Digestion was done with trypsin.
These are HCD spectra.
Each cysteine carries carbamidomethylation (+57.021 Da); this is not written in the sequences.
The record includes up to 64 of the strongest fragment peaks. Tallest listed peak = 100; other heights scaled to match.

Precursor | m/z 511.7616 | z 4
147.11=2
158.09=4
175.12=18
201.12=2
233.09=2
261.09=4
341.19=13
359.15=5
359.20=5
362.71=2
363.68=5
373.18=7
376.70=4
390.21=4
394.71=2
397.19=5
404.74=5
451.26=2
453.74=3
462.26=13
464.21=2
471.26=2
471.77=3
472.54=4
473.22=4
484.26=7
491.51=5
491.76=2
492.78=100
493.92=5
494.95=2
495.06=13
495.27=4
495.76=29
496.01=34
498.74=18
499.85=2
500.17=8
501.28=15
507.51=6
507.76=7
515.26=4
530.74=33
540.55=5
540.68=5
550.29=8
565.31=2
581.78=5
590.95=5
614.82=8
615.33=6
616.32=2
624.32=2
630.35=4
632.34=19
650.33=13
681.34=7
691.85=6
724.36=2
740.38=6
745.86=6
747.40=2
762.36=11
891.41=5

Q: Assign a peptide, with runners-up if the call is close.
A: RSEKPM[+15.9949]AEDPVRPSSSVR
Confidence: confident, 99%
Runners-up: none in contention

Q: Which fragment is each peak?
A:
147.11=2 ?
158.09=4 y1-NH3
175.12=18 y1
201.12=2 ?
233.09=2 ?
261.09=4 ?
341.19=13 ?
359.15=5 PSSS internal
359.20=5 ?
362.71=2 ?
363.68=5 ?
373.18=7 b3
376.70=4 ?
390.21=4 ?
394.71=2 ?
397.19=5 ?
404.74=5 ?
451.26=2 ?
453.74=3 ?
462.26=13 ?
464.21=2 ?
471.26=2 ?
471.77=3 ?
472.54=4 ?
473.22=4 b8²⁺
484.26=7 y9-NH3²⁺
491.51=5 ?
491.76=2 ?
492.78=100 y9²⁺
493.92=5 ?
494.95=2 ?
495.06=13 ?
495.27=4 ?
495.76=29 parent-CH4SO⁴⁺
496.01=34 parent-CH4SO⁴⁺ isotope
498.74=18 ?
499.85=2 ?
500.17=8 ?
501.28=15 b4
507.51=6 parent-NH3⁴⁺
507.76=7 parent-NH3⁴⁺ isotope
515.26=4 y14³⁺
530.74=33 b9²⁺
540.55=5 ?
540.68=5 ?
550.29=8 y10²⁺
565.31=2 ?
581.78=5 ?
590.95=5 b16³⁺
614.82=8 y11²⁺
615.33=6 ?
616.32=2 ?
624.32=2 ?
630.35=4 ?
632.34=19 y6
650.33=13 y12²⁺
681.34=7 ?
691.85=6 ?
724.36=2 ?
740.38=6 ?
745.86=6 ?
747.40=2 ?
762.36=11 ?
891.41=5 ?

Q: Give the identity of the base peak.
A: Peak m/z 492.78 -> y9²⁺: the last 9 residues (PVRPSSSVR), charge 2+.

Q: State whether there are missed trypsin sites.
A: 1: after R1.